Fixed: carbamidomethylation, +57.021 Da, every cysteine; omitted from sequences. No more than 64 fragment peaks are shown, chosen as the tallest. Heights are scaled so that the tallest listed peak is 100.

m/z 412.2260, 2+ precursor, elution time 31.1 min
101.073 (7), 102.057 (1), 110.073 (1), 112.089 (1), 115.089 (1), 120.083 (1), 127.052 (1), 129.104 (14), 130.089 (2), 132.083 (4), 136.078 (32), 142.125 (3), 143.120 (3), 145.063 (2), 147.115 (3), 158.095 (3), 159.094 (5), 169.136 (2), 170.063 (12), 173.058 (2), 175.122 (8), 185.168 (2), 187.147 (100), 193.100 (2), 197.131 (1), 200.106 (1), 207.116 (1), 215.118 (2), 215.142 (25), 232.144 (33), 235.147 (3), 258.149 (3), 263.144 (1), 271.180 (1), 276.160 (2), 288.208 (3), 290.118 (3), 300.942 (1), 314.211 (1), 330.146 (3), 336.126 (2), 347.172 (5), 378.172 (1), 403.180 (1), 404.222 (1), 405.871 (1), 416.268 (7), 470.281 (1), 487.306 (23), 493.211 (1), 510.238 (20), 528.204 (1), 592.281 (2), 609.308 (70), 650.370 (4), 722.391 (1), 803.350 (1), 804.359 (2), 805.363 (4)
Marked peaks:
* 175.122 = y1 +R
* 232.144 = y2 +G
* 347.172 = y3 +D
* 510.238 = y4 +Y
* 609.308 = y5 +V
* 722.391 = y6 +I
* 215.142 = b2 +TI
* 314.211 = b3 +V
* 158.095 = y1-NH3
* 215.118 = y2-NH3
* 330.146 = y3-NH3
* 493.211 = y4-NH3
* 592.281 = y5-NH3
* 197.131 = b2-H2O
* 187.147 = a2
* 235.147 = int VY-CO
* 263.144 = int VY
* 378.172 = int VYD
* 112.089 = immonium R-NH3
* 136.078 = immonium Y
Possible identities:
  TIVYDGR (prob. 99%)
Mods: none | Calculated mass: 822.4236 Da | Matched intensity: 70% | Backbone bonds with an ion: 6 of 6 | Protein: DNA-directed RNA polymerase subunit beta (rpoB, A0A1D2JV75) | Location: 1013-1019 | Organism: Brochothrix thermosphacta
Probably co-isolated: DGYAQIR (2+, m/z 411.72): b2 173.058, y2 288.208, b3 336.126, y3 416.268, y4 487.306, y5 650.370

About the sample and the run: Sample conditions: material: bacterial cells; medium: meat simulation medium; time: exponential growth phase. enzyme=trypsin. Measured on Q Exactive HF-X (HCD).